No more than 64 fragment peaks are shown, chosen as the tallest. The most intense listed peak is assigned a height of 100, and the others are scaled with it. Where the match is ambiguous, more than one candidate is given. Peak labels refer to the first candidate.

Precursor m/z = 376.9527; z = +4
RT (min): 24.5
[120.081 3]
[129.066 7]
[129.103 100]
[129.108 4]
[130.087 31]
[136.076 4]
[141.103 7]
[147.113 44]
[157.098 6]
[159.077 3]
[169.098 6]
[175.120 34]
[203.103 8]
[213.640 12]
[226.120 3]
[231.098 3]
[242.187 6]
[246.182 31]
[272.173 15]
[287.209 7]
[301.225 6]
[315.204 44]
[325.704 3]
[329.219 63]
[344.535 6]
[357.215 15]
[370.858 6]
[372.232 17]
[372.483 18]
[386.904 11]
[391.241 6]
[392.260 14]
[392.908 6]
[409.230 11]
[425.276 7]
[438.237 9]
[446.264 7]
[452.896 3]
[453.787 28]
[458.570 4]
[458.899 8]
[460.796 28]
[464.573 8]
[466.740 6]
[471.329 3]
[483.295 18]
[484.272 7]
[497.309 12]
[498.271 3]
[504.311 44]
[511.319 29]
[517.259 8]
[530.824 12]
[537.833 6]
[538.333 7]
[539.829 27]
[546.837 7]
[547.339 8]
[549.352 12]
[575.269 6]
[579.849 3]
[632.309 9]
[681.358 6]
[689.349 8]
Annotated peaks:
y1	147.113
y2	246.182
y4	446.264
y6	689.349
y7(2+)	409.230
y8(2+)	466.740
y9(2+)	517.259
y11(2+)	632.309
y12(3+)	464.573
b2	242.187
y1-H2O	129.103
y1-NH3	130.087
y3-H2O	357.215
Top hit: LKTETDKENAEVK
Match probability: 99%
PTMs: none; Calculated mass: 1503.7781 Da; Matched intensity: 31%; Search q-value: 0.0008; Source protein: Kinectin (KTN1, Q86UP2); Location: 271-283; Taxon: Homo sapiens; Observed mass: 1503.782 Da; Order not fixed by the main ion series: T3-E4, E8-N9, A10-E11

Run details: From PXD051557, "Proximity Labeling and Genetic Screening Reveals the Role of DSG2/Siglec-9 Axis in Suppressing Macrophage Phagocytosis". The sample originates from Homo sapiens. Experimental condition: strain: A375 melanoma cell line; material: cells; extract: streptavidin enrichment of biotinylated proteins. Digestion enzyme: trypsin. Instrument: Q Exactive, HCD.